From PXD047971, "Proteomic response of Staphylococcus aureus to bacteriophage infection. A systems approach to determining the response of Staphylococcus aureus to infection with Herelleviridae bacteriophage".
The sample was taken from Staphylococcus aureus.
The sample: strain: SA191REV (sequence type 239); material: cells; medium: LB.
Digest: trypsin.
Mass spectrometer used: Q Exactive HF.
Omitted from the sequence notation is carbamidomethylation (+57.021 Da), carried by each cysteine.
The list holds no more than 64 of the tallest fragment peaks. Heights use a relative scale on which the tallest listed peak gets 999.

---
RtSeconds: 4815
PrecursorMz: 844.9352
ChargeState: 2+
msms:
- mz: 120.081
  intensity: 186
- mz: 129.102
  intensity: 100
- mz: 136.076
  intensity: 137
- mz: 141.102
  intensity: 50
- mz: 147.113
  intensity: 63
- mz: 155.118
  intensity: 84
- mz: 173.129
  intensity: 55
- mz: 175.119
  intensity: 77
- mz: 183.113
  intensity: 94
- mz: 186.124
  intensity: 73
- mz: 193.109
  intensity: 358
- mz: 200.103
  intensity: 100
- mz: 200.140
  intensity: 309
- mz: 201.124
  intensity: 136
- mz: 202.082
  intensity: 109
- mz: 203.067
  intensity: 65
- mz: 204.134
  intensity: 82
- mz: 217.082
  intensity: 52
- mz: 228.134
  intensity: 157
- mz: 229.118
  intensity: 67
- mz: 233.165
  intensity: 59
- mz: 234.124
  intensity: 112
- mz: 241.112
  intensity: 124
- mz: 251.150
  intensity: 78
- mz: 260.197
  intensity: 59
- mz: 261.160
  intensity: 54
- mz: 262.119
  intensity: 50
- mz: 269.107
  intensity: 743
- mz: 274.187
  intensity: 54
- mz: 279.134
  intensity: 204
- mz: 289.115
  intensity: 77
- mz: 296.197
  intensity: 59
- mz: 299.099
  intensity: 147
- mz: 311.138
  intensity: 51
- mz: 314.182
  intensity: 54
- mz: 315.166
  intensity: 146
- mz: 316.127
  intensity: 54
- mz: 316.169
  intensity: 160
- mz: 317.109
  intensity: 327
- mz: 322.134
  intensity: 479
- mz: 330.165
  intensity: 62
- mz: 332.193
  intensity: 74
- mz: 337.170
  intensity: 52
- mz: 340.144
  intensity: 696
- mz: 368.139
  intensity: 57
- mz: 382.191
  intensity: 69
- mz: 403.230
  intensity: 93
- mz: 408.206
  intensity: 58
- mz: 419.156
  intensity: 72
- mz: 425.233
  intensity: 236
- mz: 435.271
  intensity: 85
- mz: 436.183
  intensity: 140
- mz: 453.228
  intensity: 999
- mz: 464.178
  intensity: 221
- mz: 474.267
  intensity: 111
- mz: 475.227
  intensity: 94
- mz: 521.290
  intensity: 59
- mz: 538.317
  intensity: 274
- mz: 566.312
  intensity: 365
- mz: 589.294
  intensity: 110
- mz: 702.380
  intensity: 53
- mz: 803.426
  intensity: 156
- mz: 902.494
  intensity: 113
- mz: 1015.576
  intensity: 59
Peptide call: NISNNMLVTIDAAQGK 99%
Elemental formula: C70H121N21O25S | Calculated monoisotopic mass: 1687.8563 Da | Precursor mass error: -0.3 ppm | Species: Staphylococcus aureus | Measured neutral mass: 1687.856 Da | Residues the ladder does not order: N1-I2, N4-M6
Fragment assignments: 129.102 -> y1-18; 147.113 -> y1; 186.124 -> y2-18; 200.140 -> a2; 204.134 -> y2; 228.134 -> b2; 314.182 -> y3-18; 315.166 -> b3; 332.193 -> y3; 403.230 -> y4; 474.267 -> y5; 589.294 -> y6; 702.380 -> y7; 803.426 -> y8; 902.494 -> y9; 1015.576 -> y10